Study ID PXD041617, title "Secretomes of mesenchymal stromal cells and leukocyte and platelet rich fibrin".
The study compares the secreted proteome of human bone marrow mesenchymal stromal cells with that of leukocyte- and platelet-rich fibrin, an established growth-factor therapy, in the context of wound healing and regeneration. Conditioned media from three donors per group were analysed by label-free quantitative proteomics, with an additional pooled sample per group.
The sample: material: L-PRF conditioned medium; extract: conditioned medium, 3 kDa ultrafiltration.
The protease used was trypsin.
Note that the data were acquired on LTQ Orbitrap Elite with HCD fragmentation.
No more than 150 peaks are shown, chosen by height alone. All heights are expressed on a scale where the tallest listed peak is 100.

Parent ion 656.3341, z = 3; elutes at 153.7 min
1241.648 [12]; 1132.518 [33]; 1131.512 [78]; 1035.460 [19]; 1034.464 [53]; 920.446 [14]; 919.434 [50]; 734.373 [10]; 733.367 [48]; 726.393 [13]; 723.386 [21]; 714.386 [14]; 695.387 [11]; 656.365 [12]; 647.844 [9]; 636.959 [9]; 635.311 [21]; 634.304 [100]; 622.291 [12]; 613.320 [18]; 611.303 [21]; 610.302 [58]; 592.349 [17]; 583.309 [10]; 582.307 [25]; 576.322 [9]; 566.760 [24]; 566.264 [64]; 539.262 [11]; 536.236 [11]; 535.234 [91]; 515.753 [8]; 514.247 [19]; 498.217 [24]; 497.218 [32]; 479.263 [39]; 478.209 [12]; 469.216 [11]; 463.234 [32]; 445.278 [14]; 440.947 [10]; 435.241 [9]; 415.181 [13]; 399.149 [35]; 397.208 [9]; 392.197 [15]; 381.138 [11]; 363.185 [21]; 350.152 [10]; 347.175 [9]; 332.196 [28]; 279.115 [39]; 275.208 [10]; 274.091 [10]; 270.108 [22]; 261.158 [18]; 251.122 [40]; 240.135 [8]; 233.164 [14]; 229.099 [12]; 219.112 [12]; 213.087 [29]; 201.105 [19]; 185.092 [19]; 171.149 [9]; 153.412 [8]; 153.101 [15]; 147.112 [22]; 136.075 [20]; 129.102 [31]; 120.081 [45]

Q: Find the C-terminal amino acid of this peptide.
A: That is lysine (K).

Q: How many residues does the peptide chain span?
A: The peptide is 18 residues long.

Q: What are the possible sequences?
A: MFIFAILPDGEVVGDSEK (prob. 99%)

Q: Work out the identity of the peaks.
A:
147.11	y1+ +K
363.19	y3+ +SE
478.21	y4+ +D
535.23	y5+ +G
634.30	y6+ +V
733.37	y7+ +V
919.43	y9+ +GE
1034.46	y10+ +D
1131.51	y11+ +P
566.26	y11++
279.12	b2+ +MF
392.20	b3+ +I
539.26	b4+ +F
610.30	b5+ +A
723.39	b6+ +I
129.10	y1-H2O+
251.12	a2+
582.31	a5+
185.09	int PD-CO
213.09	int PD
219.11	int FA
233.16	int FI-CO
261.16	int FI
270.11	int PDG
332.20	int IFA
399.15	int PDGE
445.28	int IFAI
479.26	int FIFA
498.22	int PDGEV
120.08	imm. F
536.24	y5+ 13C
583.31	a5+ 13C
611.30	b5+ 13C
635.31	y6+ 13C
734.37	y7+ 13C
1035.46	y10+ 13C
1132.52	y11+ 13C